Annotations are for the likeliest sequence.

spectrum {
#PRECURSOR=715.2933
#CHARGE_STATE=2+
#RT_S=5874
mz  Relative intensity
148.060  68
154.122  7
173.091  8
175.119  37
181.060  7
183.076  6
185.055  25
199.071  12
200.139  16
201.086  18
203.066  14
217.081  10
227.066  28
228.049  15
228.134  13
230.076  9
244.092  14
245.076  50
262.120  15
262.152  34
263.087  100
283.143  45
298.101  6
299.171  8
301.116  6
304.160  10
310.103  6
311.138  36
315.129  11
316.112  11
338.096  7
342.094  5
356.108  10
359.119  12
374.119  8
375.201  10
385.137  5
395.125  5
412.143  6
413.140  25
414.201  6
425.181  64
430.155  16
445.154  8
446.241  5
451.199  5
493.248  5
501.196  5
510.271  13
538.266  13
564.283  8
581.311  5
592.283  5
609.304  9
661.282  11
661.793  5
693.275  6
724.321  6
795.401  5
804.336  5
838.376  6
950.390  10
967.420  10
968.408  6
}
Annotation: y1 148.060 | y2 263.087 | b2 311.138 | b3 425.181 | b4 538.266 | b5 609.304 | b6 724.321 | b7 838.376 | b8 967.420 | y2-H2O 245.076 | y3-H2O 374.119 | y4-H2O 445.154 | b5-NH3 592.283 | b8-NH3 950.390 | a2 283.143 | a4 510.271 | int(EA-CO) 173.091 | int(EA-H2O) 183.076 | int(NI-CO) 200.139 | int(EA) 201.086 | int(NI) 228.134 | int(DN) 230.076 | int(NE) 244.092 | int(FN) 262.120 | int(AED-H2O) 298.101 | int(NIA) 299.171 | int(ADN) 301.116 | int(NEA) 315.129 | int(AED) 316.112 | int(DNE) 359.119 | int(FNI) 375.201 | int(ADNE) 430.155 | int(FNIA) 446.241
Sequence: YFNIADNEAEDE
How sure: 0.99
Could also be: none in contention
Molecular formula: C61H84N14O26 | Precursor mass error: +2.7 ppm | Share of listed intensity explained: 65% | Cleavages seen: 9 of 11 | Source protein: Large ribosomal subunit protein eL22 (CHLRE_07g357850v5, A8JI94) | Species: Chlamydomonas reinhardtii | Termini: one end was not made by the enzyme | Stretches of unproven order: Y1-F2, A9-E10

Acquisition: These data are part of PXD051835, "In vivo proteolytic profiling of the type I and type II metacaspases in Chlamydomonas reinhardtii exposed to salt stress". The sample was sourced from Chlamydomonas reinhardtii. Experimental condition: material: cells; extract: N-terminal peptides enriched by strong cation exchange; mix: wild type (light label) and metacaspase mutant (heavy label). The proteins had been digested by trypsin. The measurements used Q Exactive HF as the mass spectrometer and HCD for fragmentation.